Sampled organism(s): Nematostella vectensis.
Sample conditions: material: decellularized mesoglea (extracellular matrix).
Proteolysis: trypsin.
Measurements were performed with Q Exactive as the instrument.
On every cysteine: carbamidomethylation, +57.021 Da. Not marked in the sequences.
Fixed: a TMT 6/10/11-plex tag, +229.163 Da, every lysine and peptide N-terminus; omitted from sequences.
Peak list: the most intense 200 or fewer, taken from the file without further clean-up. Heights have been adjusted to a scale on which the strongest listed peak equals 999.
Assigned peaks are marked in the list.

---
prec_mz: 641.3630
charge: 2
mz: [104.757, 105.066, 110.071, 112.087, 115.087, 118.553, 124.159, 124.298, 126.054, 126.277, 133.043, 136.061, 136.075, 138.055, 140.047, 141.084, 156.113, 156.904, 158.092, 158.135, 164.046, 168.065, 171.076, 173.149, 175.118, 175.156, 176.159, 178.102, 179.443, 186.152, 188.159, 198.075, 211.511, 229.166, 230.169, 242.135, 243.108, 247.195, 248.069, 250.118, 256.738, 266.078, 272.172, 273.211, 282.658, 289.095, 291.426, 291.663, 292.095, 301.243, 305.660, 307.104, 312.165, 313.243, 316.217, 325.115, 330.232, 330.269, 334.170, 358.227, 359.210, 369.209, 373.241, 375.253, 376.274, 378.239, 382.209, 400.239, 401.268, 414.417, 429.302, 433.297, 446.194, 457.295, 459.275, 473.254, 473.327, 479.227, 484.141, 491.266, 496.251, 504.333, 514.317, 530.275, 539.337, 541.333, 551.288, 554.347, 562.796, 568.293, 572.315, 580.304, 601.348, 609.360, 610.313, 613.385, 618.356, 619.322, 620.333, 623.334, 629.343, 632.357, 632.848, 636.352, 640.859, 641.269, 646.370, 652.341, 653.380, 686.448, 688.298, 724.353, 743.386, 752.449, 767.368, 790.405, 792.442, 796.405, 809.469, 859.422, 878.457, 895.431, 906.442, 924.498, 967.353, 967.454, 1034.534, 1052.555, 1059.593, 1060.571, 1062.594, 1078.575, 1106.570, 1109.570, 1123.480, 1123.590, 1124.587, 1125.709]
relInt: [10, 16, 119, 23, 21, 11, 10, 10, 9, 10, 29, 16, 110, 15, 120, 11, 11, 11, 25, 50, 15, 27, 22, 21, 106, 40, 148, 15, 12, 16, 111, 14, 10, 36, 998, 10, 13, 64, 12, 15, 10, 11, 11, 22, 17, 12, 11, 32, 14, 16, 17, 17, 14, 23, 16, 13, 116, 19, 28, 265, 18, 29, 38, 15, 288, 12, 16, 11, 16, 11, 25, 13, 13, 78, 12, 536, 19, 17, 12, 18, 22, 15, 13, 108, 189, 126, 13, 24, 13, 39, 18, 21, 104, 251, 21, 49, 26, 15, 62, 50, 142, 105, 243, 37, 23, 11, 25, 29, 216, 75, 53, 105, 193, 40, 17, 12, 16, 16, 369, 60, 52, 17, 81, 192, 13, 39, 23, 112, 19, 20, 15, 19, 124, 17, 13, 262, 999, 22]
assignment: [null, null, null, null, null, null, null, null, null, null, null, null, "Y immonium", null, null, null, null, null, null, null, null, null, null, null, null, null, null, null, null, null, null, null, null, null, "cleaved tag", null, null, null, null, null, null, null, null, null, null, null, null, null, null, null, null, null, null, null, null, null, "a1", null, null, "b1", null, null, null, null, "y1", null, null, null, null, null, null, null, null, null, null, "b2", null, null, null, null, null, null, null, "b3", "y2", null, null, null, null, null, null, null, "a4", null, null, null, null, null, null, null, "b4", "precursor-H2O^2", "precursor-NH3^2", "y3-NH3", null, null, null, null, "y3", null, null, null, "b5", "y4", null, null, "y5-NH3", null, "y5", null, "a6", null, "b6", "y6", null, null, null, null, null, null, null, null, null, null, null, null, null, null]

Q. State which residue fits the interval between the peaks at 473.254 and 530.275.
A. Subtraction gives 57.021, which matches the residue mass of glycine (G) (57.021).

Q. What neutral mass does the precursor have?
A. 1280.711 Da, from (m/z − 1.00728) × 2.

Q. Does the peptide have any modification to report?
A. None.

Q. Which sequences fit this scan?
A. QDGVNYK
Confidence: secure, 99%